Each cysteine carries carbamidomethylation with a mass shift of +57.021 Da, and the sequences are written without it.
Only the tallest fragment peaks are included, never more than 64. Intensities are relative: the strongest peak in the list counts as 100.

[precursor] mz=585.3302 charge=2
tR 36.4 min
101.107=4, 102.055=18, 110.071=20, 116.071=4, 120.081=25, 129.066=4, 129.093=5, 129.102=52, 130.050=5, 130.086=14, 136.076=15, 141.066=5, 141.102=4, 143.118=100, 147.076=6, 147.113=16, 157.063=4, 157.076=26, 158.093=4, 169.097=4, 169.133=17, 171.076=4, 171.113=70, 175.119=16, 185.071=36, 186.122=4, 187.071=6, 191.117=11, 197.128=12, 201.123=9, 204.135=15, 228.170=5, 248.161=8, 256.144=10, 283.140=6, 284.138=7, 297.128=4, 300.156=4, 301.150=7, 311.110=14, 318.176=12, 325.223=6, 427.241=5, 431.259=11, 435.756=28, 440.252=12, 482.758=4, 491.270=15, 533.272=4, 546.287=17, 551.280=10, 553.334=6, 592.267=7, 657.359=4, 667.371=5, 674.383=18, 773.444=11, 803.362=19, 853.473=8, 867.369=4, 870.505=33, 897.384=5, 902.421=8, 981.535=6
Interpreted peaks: 147.113 is y1 | 204.135 is y2 | 318.176 is y3 | 431.259 is y4 | 546.287 is y5 | 674.383 is y6 | 773.444 is y7 | 870.505 is y8 | 435.756 is y8++ | 171.113 is b2 | 300.156 is b3 | 129.102 is y1-H2O | 130.086 is y1-NH3 | 186.122 is y2-H2O | 301.150 is y3-NH3 | 657.359 is y6-NH3 | 853.473 is y8-NH3 | 427.241 is y8-NH3++ | 981.535 is y9-H2O | 491.270 is y9-H2O++ | 143.118 is a2 | 169.133 is internal PV-CO | 197.128 is internal PV | 228.170 is internal VK | 325.223 is internal PVK | 440.252 is internal PVKD | 553.334 is internal PVKDI | 101.107 is imm K | 102.055 is imm E
Match: AVEPVKDINGK, high
Modifications: none | Elemental formula: C51H88N14O17 | Monoisotopic mass: 1168.6452 Da | Matched intensity: 62% | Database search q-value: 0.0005 | Precursor neutral mass: 1168.646 Da

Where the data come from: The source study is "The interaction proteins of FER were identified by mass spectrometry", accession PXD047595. The sample was taken from Arabidopsis thaliana. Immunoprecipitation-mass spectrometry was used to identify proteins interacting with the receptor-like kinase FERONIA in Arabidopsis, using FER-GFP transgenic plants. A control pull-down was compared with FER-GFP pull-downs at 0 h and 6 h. Enzyme: trypsin. Spectra from Q Exactive Plus, fragmentation method HCD.